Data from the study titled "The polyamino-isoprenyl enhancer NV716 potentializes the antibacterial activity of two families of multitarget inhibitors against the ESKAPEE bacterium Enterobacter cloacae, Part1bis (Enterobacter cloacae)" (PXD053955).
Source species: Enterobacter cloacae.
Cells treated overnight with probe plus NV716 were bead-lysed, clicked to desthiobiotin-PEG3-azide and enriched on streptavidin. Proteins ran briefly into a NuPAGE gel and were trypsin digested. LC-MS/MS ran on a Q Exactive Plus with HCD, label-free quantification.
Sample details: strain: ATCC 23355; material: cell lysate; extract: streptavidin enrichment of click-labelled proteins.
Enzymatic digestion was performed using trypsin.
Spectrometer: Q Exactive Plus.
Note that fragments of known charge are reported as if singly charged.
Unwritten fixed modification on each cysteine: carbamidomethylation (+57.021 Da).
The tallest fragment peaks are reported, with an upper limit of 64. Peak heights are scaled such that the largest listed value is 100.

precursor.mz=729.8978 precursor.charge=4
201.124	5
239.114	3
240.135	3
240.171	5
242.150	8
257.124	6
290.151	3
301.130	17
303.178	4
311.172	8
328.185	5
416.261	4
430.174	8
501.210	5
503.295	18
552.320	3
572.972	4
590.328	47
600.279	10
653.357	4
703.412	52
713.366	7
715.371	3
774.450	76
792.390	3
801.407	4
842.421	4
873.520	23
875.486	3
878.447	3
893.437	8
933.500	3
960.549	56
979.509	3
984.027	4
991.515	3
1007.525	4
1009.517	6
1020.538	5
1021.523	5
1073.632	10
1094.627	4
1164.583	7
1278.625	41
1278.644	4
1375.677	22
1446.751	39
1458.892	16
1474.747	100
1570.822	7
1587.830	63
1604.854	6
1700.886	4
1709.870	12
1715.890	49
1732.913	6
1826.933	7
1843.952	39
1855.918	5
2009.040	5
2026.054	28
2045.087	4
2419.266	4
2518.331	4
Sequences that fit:
1) YHEAVLQSVHNPVLQQLSVAISSLQR (confidence 0.99)
Modifications: none | Formula: C129H210N38O39 | Calculated monoisotopic mass: 2915.5617 Da | Order not fixed by the main ion series: Y1-H2, Q7-H10, Q25-R26
Assigned peaks:
201.124 → int. LS
242.150 → int. LQ
257.124 → int. QQ
301.130 → b2
303.178 → y2
311.172 → int. NPV
416.261 → y3
430.174 → b3
501.210 → b4
503.295 → y4
590.328 → y5
600.279 → b5
703.412 → y6
713.366 → b6
774.450 → y7
873.520 → y8
960.549 → y9
1009.517 → b9-H2O
1073.632 → y10
1164.583 → b10
1278.625 → b11
1375.677 → b12
1446.751 → a13
1474.747 → b13
1587.830 → b14
1715.890 → b15
1826.933 → b16-NH3
1843.952 → b16
2026.054 → b18-H2O